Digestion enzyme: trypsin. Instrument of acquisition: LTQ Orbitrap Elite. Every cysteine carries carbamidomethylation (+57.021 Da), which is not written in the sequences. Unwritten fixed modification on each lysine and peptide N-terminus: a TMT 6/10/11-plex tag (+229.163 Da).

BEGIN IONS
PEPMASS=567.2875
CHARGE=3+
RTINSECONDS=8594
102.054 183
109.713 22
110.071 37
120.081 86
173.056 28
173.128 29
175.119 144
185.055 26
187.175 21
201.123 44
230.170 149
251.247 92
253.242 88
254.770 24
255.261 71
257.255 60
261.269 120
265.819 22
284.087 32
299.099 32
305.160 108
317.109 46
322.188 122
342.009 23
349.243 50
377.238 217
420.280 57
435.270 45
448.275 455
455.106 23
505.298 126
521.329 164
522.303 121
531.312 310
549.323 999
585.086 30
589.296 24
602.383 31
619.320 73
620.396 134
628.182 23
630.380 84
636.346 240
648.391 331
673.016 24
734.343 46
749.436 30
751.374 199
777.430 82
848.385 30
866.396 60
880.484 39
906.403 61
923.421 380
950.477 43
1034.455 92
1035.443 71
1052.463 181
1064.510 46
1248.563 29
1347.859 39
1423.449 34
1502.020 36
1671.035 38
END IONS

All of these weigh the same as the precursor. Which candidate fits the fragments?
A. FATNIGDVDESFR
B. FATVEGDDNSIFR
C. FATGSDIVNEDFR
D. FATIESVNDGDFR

Answer: B
Matched b and y fragment ions: 5 for A, 15 for B, 5 for C and 5 for D.

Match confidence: secure
Interpreted peaks:
- 175.119: y1+
- 322.188: y2+
- 435.270: y3+
- 522.303: y4+
- 636.346: y5+
- 751.374: y6+
- 866.396: y7+
- 923.421: y8+
- 1052.463: y9+
- 377.238: b1+
- 448.275: b2+
- 549.323: b3+
- 648.391: b4+
- 777.430: b5+
- 1064.510: b8+
- 305.160: y2-NH3+
- 619.320: y5-NH3+
- 734.343: y6-NH3+
- 848.385: y7-H2O+
- 1034.455: y9-H2O+
- 1035.443: y9-NH3+
- 531.312: b3-H2O+
- 630.380: b4-H2O+
- 1248.563: b10-NH3+
- 349.243: a1+
- 420.280: a2+
- 521.329: a3+
- 620.396: a4+
- 749.436: a5+
- 173.056: internal GD
- 173.128: internal TV-CO
- 201.123: internal TV
- 299.099: internal DNS-H2O
- 317.109: internal DNS
- 102.054: imm. E
- 120.081: imm. F
- 230.170: tag ion